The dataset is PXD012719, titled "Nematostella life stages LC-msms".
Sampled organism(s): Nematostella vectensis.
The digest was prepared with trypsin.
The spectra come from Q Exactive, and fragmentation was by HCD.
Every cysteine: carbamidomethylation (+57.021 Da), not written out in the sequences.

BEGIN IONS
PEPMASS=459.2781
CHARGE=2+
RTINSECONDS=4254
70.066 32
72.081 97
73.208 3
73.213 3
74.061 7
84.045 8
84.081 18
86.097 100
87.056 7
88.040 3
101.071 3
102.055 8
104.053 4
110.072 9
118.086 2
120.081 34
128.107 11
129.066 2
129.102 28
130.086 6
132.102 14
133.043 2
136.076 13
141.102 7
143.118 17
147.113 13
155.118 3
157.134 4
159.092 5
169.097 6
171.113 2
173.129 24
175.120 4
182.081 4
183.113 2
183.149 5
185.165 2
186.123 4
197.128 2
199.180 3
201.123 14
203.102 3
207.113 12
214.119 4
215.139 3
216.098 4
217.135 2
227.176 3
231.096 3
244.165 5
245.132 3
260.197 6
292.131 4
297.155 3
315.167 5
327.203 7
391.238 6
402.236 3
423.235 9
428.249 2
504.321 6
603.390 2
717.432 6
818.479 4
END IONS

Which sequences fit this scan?
VTNVLMLK, probability 99%

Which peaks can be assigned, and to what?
{"immonium V": 72.08, "immonium T": 74.06, "immonium K-NH3": 84.08, "immonium L/I": 86.10, "immonium N": 87.06, "immonium M": 104.05, "y1-H2O+": 129.10, "y1-NH3+": 130.09, "y1+": 147.11, "a2+": 173.13, "b2-H2O+": 183.11, "internal-NV-CO": 186.12, "b2+": 201.12, "internal-NV": 214.12, "internal-TN": 216.10, "internal-LM-CO": 217.14, "internal-LM": 245.13, "y2+": 260.20, "b3-H2O+": 297.16, "b3+": 315.17, "internal-NVL": 327.20, "y3+": 391.24, "internal-TNVL": 428.25, "y4+": 504.32, "y5+": 603.39, "y6+": 717.43, "y7+": 818.48}

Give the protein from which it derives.
RRM domain-containing protein (NEMVEDRAFT_v1g96464, A7RXA3), residues 29 to 36.